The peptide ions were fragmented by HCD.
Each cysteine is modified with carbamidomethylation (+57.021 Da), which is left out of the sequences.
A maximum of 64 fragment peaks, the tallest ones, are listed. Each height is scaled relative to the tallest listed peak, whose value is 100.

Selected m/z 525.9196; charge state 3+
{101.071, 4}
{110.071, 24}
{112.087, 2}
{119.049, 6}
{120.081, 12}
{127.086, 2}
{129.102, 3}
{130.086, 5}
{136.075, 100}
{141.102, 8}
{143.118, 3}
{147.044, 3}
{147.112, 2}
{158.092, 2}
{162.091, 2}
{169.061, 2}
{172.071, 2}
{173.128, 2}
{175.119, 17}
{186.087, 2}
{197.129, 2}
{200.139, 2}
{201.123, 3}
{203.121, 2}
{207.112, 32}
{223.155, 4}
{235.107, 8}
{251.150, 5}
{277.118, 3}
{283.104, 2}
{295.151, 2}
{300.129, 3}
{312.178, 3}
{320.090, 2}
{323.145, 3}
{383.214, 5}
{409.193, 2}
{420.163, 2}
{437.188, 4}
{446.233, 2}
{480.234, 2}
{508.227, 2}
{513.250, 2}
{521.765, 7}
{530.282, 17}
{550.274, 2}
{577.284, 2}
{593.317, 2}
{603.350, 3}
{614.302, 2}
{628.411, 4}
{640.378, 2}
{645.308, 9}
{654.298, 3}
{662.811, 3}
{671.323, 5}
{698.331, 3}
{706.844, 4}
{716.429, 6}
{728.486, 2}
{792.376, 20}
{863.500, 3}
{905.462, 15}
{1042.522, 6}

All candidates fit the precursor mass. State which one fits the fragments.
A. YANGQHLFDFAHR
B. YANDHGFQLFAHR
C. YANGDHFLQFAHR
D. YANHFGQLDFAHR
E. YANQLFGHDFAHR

Answer: A
Matched b and y ion counts: 13 for A, 8 for B, 8 for C, 9 for D and 10 for E.

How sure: 99%
Marked peaks:
Imm-Q	101.071
Imm-H	110.071
Imm-R-NH3	112.087
Imm-F	120.081
Imm-Y	136.075
y_1-NH3	158.092
int NG	172.071
y_1	175.119
int AN	186.087
a_2	207.112
int HL-CO	223.155
b_2	235.107
int HL	251.150
y_2-NH3	295.151
int NGQ	300.129
y_2	312.178
int GQH	323.145
y_3	383.214
int NGQH	437.188
y_4-NH3	513.250
y_8²⁺	521.765
y_4	530.282
y_9-NH3²⁺	577.284
y_10²⁺	614.302
y_5	645.308
y_11-NH3²⁺	662.811
y_11²⁺	671.323
y_12-NH3²⁺	698.331
y_12²⁺	706.844
y_6	792.376
y_7	905.462
y_8	1042.522